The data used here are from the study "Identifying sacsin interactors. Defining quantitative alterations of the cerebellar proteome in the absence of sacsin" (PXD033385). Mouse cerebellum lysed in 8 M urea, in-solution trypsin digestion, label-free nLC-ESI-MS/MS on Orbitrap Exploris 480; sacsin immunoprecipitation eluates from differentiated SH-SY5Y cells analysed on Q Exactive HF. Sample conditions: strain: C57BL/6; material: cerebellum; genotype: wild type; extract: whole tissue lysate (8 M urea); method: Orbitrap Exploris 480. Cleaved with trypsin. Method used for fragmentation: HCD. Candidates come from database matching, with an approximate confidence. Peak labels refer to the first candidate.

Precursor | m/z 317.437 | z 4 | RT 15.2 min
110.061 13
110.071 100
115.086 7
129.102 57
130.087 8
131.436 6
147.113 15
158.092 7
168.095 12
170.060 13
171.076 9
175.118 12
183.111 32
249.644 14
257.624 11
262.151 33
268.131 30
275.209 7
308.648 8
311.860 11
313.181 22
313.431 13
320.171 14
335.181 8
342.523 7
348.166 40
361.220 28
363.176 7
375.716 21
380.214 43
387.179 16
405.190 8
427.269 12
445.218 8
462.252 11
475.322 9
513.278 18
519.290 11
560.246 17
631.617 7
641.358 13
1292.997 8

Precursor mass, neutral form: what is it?
In daltons, 1265.719, from (m/z − 1.00728) × 4.

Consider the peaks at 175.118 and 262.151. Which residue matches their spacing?
A gap of 87.033 fits serine (S), residue mass 87.032.

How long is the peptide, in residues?
The peptide has 10 residues.

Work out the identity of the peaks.
110.071	imm H
158.092	y1-NH3+
175.118	y1+
249.644	y4++
262.151	y2+
313.181	parent-NH3++++
313.431	parent-NH3++++ isotope
342.523	y8+++
361.220	y3+
380.214	y9+++
513.278	y8++

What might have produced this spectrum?
KLERLEHVSR
Assignment confidence: 99%